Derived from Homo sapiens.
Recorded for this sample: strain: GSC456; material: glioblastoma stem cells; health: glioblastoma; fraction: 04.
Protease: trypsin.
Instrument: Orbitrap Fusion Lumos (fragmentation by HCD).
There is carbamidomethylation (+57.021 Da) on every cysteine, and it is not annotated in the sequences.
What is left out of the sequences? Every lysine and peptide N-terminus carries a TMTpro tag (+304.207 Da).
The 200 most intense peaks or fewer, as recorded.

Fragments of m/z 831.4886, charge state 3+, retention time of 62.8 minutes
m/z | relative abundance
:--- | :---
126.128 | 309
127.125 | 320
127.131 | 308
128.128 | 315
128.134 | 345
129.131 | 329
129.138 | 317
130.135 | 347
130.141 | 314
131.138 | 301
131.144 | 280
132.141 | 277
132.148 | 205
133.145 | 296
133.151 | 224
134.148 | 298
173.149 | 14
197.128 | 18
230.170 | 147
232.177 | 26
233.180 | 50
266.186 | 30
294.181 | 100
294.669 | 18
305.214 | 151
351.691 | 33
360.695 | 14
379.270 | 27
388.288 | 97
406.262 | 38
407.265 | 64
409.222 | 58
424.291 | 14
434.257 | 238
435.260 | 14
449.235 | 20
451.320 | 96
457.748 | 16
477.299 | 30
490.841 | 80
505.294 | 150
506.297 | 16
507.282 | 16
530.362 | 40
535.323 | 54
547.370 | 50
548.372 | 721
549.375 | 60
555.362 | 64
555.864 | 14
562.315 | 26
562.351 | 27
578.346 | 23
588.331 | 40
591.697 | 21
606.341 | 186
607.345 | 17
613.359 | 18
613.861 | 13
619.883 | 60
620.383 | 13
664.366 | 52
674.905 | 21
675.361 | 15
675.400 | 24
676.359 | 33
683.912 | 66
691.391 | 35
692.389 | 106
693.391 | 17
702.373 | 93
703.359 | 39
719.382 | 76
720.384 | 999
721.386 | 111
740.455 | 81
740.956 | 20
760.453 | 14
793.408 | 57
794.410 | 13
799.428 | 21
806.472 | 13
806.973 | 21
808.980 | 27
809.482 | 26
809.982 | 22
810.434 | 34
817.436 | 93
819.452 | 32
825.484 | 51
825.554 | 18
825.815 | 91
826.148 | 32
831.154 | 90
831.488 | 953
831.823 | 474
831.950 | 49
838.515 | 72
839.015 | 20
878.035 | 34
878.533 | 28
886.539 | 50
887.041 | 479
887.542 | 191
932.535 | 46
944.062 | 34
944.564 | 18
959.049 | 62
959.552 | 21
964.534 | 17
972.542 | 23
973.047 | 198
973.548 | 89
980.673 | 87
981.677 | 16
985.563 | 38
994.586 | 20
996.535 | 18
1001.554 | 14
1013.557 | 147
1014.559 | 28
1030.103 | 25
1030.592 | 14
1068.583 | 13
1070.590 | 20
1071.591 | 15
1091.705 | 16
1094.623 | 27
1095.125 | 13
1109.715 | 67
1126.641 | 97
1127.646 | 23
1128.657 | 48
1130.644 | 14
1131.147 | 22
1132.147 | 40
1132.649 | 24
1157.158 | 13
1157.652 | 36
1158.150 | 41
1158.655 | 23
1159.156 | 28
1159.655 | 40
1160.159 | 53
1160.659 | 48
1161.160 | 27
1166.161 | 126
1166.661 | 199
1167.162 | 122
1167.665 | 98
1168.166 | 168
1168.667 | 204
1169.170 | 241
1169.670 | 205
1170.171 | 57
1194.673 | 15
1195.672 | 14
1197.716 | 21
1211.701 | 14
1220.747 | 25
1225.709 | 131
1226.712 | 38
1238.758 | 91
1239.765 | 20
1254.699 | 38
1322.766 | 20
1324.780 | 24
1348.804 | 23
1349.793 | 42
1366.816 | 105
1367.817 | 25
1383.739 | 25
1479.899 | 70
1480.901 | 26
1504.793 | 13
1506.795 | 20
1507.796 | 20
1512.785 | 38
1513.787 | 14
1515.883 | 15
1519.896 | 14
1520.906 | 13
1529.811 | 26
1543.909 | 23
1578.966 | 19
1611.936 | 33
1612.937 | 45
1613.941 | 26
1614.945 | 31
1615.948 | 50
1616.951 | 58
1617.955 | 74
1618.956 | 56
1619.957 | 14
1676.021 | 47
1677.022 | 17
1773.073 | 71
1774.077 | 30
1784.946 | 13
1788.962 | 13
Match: EATNPPVIQEEKPK, confident
Formula: C93[13C]21H189N21[15N]6O33; Calculated mass: 2491.4468 Da; Precursor error: -1.1 ppm; Backbone bonds with an ion: 13 of 13; Species: Homo sapiens; Measured neutral mass: 2491.444 Da; Order not shown by the fragments: none
Fragment ions:
- y1, 451.320
- y2, 548.372
- y3, 980.673
- y3^2+, 490.841
- y4, 1109.715
- y4^2+, 555.362
- y5, 1238.758
- y5^2+, 619.883
- y6, 1366.816
- y6^2+, 683.912
- y7, 1479.899
- y7^2+, 740.455
- y8, 1578.966
- y9, 1676.021
- y9^2+, 838.515
- y10, 1773.073
- y10^2+, 887.041
- y11^2+, 944.062
- y12^2+, 994.586
- y13^2+, 1030.103
- b1, 434.257
- b2, 505.294
- b3, 606.341
- b4, 720.384
- b5, 817.436
- b7, 1013.557
- b8, 1126.641
- b9, 1254.699
- b10, 1383.739
- b11, 1512.785
- b12^2+, 973.047
- y2-H2O, 530.362
- y4-H2O, 1091.705
- y5-H2O, 1220.747
- y6-H2O, 1348.804
- y6-NH3, 1349.793
- y6-H2O^2+, 674.905
- y6-NH3^2+, 675.400
- y10-H2O^2+, 878.035
- b3-H2O, 588.331
- b4-H2O, 702.373
- b4-NH3, 703.359
- b5-H2O, 799.428
- b7-NH3, 996.535
- b12-NH3^2+, 964.534
- a1, 406.262
- a2, 477.299
- a3, 578.346
- a4, 692.389
- a7, 985.563
- a9, 1226.712
- p-H2O^3+, 825.484
- p-NH3^3+, 825.815
- p^3+, 831.488
- int(PV), 197.128
- int(PPV), 294.181
- int(PPVI), 407.265
- int(PPVIQ), 535.323
- int(EK), 562.351
- int(PPVIQE), 664.366
- int(EEK), 691.391
- int(QEEK), 819.452
- tag ion, 305.214
- reporter, 126.128
- reporter, 127.125
- reporter, 127.131
- reporter, 128.128
- reporter, 128.134
- reporter, 129.131
- reporter, 129.138
- reporter, 130.135
- reporter, 130.141
- reporter, 131.138
- reporter, 131.144
- reporter, 132.141
- reporter, 132.148
- reporter, 133.145
- reporter, 133.151
- reporter, 134.148
- b1 isotope, 435.260
- b2 isotope, 506.297
- y2 isotope, 549.375
- y4^2+ isotope, 555.864
- b3 isotope, 607.345
- y5^2+ isotope, 620.383
- a4 isotope, 693.391
- b4 isotope, 721.386
- y7^2+ isotope, 740.956
- p-NH3^3+ isotope, 826.148
- p^3+ isotope, 831.823
- y9^2+ isotope, 839.015
- y10-H2O^2+ isotope, 878.533
- y10^2+ isotope, 887.542
- y11^2+ isotope, 944.564
- b12^2+ isotope, 973.548
- y3 isotope, 981.677
- b7 isotope, 1014.559
- b8 isotope, 1127.646
- y5 isotope, 1239.765
- y6 isotope, 1367.817
- y7 isotope, 1480.901
- b11 isotope, 1513.787
- y9 isotope, 1677.022
- y10 isotope, 1774.077